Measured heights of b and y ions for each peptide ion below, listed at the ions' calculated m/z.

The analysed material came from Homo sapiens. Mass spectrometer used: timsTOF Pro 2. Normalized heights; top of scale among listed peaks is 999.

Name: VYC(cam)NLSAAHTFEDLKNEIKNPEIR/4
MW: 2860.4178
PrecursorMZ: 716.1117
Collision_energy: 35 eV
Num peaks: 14
423.170 143 b3
514.298 285 y4
556.807 438 y9++
620.854 999 y10++
628.341 122 y5
677.396 530 y11++
756.436 703 y6
992.018 102 y16++
998.563 724 y8
1027.537 224 y17++
1063.055 601 y18++
1106.572 122 y19++
1112.606 112 y9
1220.135 102 y21++

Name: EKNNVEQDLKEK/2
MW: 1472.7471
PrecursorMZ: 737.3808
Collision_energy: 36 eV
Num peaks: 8
258.145 105 b2
276.155 999 y2
632.361 210 y5
714.342 322 b6
760.420 516 y6
842.400 467 b7
1198.606 701 b10
1327.649 105 b11

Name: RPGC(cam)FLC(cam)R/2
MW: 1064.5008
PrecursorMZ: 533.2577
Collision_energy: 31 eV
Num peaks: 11
254.161 82 b2
335.150 152 y2
448.234 129 y3
471.213 146 b4
595.302 450 y4
618.282 315 b5
731.366 999 b6
755.333 380 y5
812.354 421 y6
891.396 134 b7
909.407 590 y7

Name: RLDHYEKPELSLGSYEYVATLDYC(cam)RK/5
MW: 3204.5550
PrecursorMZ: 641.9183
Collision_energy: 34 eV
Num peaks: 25
270.192 739 b2
343.174 365 b5++
385.219 565 b3
407.696 469 b6++
463.245 469 y3
478.237 582 y7++
513.755 999 y8++
522.278 591 b4
563.290 565 y9++
626.308 678 y4
641.333 191 b10++
644.821 426 y10++
684.849 365 b11++
685.342 278 b5
709.343 686 y11++
741.335 947 y5
769.902 634 b13++
814.384 339 b6
834.390 530 y13++
854.419 191 y6
955.467 261 y7
959.471 87 b16++
1026.504 104 y8
1125.572 209 y9
1288.635 235 y10

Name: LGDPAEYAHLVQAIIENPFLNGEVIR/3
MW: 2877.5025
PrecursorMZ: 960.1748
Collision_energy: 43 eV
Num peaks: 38
288.203 411 y2
383.193 55 b4
387.271 178 y3
516.314 294 y4
522.795 544 y9++
534.261 350 b10++
573.336 455 y5
579.817 266 y10++
583.272 305 b6
583.796 394 b11++
644.338 250 y11++
647.825 549 b12++
683.344 782 b13++
687.378 272 y6
739.886 355 b14++
746.336 133 b7
796.428 228 b15++
800.462 411 y7
856.970 122 y15++
860.949 533 b16++
947.531 511 y8
954.432 233 b9
1031.576 278 y18++
1044.584 999 y9
1067.516 189 b10
1153.594 233 b21++
1158.627 128 y10
1166.584 211 b11
1213.147 278 y21++
1246.626 55 b23++
1287.669 150 y11
1294.643 200 b12
1365.680 55 b13
1383.217 200 y25++
1400.753 205 y12
1478.764 522 b14
1513.837 222 y13
1591.848 61 b15

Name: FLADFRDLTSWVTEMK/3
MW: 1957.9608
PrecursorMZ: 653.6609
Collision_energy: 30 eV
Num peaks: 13
261.160 310 b2
508.244 792 y4
607.312 321 y5
756.879 792 y12++
793.391 586 y6
814.393 597 y13++
849.911 574 y14++
880.423 126 y7
906.453 551 y15++
906.935 999 b15++
981.471 264 y8
1079.552 253 b9
1094.555 276 y9

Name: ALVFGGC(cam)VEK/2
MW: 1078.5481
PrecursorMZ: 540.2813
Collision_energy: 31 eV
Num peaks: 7
284.197 330 b3
535.254 243 y4
545.308 87 b6
592.276 217 y5
649.297 999 y6
796.366 339 y7
804.407 235 b8